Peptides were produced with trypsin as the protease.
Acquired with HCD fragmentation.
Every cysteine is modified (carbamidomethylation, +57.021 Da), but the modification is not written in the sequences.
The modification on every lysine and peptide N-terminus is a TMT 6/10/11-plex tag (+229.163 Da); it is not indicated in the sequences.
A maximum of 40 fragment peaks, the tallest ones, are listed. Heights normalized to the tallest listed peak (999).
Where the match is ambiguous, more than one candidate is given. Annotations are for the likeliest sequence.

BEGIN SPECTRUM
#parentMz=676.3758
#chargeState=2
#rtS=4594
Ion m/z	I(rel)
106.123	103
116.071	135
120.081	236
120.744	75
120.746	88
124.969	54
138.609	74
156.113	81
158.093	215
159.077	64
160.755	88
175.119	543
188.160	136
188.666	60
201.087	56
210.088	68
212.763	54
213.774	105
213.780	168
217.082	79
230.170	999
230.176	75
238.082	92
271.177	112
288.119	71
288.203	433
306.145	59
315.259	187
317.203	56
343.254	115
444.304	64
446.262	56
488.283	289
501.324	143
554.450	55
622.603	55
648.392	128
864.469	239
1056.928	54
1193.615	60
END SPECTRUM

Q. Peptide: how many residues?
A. 10 residues in total.

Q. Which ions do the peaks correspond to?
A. 175.119 y1 | 288.203 y2 | 488.283 y4 | 343.254 b1 | 444.304 b2 | 501.324 b3 | 648.392 b4 | 864.469 b6 | 158.093 y1-NH3 | 271.177 y2-NH3 | 315.259 a1 | 159.077 internal-TG | 201.087 internal-AE | 217.082 internal-TD | 288.119 internal-TDA | 306.145 internal-TGF | 120.081 immonium F | 230.170 intact tag

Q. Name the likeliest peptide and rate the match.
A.
1. ITGFTDAELR	99%

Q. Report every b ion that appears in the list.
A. b1, b2, b3, b4 and b6.

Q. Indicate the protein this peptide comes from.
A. Chromodomain-helicase-DNA-binding protein 1 (Chd1, Q7KU24), residues 1186 to 1195; number of other genes with the same peptide: 1.

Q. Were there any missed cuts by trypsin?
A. Missed sites: 0.

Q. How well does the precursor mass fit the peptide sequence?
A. The calculated m/z comes out at 676.3746, for an error of +1.8 ppm.